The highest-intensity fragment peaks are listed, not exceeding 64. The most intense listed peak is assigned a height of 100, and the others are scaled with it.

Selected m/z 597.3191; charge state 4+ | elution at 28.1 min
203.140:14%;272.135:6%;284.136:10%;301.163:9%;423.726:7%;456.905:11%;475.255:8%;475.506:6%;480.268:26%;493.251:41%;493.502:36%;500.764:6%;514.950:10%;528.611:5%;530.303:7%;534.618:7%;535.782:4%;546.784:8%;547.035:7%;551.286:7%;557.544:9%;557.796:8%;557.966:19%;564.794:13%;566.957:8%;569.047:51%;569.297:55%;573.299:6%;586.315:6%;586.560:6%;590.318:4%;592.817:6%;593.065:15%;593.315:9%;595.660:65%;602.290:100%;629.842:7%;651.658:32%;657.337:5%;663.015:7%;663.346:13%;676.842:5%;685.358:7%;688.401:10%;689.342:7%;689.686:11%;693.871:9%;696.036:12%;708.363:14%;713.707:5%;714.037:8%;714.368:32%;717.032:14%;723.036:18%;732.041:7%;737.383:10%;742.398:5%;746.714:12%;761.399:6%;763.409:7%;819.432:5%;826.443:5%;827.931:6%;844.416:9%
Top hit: SGRVSDLERQLADRDRDLTAL 0.99
Chemical formula: C97H168N34O36; Calculated mass: 2385.2360 Da; Precursor error: +4.7 ppm; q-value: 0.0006; From protein: Putative Outer membrane protein, OmpA/MotB family (NITMOv2_0198, A0A0K2G6R5); Position in protein: 79-99; Taxon: Nitrospira moscoviensis
Marked peaks: 203.14 y2; 272.14 internal DR; 284.14 b3-17; 301.16 b3; 480.27 y8^2; 500.76 b9^2; 514.95 y13^3; 528.61 b14^3; 557.97 y14^3; 564.79 b10^2; 566.96 b15^3; 573.30 y10^2; 592.82 p-18^4; 593.07 p-17^4; 593.32 p-17^4 13C; 595.66 y15^3; 602.29 b6; 629.84 y11^2; 657.34 b17^3; 663.02 y17^3; 663.35 y17^3 13C; 685.36 y12-17^2; 688.40 y6; 693.87 y12^2; 696.04 y18^3; 714.37 b13^2; 763.41 y13-17^2; 827.93 y14-17^2; 844.42 b8

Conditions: Sample: Nitrospira moscoviensis. The sample: strain: M-1; genome: NZ_CP011801.1; material: cells; medium: NOB mineral salts medium with nitrite; setting: membrane bioreactor, steady state; extract: membrane protein fraction (DDM solubilised). Proteins were subjected to digestion with chymotrypsin. Analysis was carried out on Q Exactive.